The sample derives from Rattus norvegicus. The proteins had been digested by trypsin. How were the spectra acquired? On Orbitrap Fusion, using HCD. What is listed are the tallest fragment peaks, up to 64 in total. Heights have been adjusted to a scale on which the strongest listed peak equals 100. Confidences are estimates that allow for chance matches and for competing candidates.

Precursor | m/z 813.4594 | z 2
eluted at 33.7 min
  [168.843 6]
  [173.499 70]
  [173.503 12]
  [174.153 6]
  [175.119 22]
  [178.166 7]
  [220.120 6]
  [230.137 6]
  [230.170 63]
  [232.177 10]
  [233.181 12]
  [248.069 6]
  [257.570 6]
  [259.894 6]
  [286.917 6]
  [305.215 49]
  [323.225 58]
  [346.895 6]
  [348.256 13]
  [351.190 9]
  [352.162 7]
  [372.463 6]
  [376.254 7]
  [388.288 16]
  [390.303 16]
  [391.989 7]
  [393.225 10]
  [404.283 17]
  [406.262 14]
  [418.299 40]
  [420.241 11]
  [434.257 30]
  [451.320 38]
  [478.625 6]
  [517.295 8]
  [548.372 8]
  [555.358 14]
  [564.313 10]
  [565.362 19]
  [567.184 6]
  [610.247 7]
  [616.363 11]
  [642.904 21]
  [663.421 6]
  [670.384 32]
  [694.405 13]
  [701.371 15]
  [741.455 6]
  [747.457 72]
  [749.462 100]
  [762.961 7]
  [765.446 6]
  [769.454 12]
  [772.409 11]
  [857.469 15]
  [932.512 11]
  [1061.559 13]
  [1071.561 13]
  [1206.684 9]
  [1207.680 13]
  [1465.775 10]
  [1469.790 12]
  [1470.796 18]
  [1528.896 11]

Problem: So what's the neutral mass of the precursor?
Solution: Taking the proton mass 1.00728 off the m/z and then multiplying by 2 gives 1624.904 Da.

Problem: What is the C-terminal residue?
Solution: Residue: lysine (K).

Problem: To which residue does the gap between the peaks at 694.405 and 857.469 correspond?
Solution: Difference 163.064, in line with tyrosine (Y) (residue mass 163.063).

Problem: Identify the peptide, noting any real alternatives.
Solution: (+304.21)-LHDVYENK(+304.21) 99%

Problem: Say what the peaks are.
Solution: tag ion (305.22), b1 (418.30), y1 (451.32), b3 (670.38), y2 (565.36), a1 (390.30), y4 (857.47), b2 (555.36), y6 (1071.56), b6 (1061.56), y3 (694.41), b4 (769.45), b5 (932.51), internal HDV (352.16), a4 (741.46)